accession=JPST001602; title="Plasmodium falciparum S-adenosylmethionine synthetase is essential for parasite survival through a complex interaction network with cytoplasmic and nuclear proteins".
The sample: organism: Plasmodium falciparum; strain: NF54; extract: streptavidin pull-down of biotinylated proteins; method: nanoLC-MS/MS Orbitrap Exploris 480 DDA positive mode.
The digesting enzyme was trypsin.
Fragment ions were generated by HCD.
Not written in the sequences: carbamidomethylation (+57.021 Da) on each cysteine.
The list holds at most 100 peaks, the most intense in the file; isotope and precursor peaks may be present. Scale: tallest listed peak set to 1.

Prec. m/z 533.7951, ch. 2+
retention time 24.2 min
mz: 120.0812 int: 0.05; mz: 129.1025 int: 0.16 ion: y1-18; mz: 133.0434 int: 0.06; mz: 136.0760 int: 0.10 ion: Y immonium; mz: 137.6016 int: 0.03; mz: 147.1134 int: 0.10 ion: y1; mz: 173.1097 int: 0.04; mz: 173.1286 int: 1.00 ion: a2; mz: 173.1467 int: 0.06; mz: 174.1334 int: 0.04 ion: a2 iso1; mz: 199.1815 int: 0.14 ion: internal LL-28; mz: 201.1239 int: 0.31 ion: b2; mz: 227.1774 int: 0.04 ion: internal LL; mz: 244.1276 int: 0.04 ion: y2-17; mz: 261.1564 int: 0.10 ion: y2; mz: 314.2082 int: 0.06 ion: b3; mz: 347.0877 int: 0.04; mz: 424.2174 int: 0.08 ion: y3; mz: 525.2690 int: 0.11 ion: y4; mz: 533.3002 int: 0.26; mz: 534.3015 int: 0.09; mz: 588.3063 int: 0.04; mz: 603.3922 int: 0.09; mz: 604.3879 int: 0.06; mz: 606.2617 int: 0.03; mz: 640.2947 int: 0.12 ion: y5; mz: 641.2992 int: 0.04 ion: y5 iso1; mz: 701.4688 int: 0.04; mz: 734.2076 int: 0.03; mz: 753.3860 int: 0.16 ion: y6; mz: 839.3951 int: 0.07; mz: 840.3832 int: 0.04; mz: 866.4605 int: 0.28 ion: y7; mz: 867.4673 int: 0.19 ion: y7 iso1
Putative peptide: TVLLDTYNK (confident)
Monoisotopic mass: 1065.5706 Da
Mass error: +4.7 ppm
Share of listed intensity explained: 75%
Stretches of unproven order: T1-V2